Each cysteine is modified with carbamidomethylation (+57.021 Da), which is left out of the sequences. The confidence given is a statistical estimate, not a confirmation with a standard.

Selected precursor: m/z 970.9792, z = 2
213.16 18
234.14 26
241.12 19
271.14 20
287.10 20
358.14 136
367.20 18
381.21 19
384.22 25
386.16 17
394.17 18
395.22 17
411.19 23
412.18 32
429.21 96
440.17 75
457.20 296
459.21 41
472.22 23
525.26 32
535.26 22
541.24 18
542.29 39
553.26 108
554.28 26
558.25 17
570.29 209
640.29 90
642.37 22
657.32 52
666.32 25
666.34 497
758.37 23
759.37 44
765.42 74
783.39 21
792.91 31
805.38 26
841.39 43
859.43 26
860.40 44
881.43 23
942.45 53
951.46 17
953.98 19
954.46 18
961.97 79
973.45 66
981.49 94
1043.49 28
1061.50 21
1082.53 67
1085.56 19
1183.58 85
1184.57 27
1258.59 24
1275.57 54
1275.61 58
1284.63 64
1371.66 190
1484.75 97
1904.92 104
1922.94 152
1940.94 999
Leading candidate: ADGNVISTTTTDVPTSFSK
Confidence: 99%
Calculated mass: 1939.9375 Da; Intensity explained: 78%; Protein match: Porin (SAMN05444388_101124, A0A1M5FVJ1); Taxon: Flavobacterium johnsoniae; Measured neutral mass: 1939.944 Da; Specificity: one end was not made by the enzyme
Annotation: y2 234.14 | y3 381.21 | y6 666.34 | y7 765.42 | y9 981.49 | y10 1082.53 | y11 1183.58 | y12 1284.63 | y13 1371.66 | y14 1484.75 | b4 358.14 | b5 457.20 | b6 570.29 | b7 657.32 | b8 758.37 | b11 1061.50 | b13 1275.61 | b5-NH3 440.17 | b6-NH3 553.26 | b7-NH3 640.29 | b9-H2O 841.39 | b10-H2O 942.45 | b11-H2O 1043.49 | b13-NH3 1258.59 | a5 429.21 | a6 542.29 | precursor-H2O^2+ 961.97 | precursor 1940.94 | int. VI 213.16 | int. GNV 271.14 | int. DGN 287.10 | int. GNVI 384.22

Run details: Source organism: Flavobacterium johnsoniae. Sample conditions: medium: CYE medium. The digestion used trypsin. The instrument used was timsTOF Pro.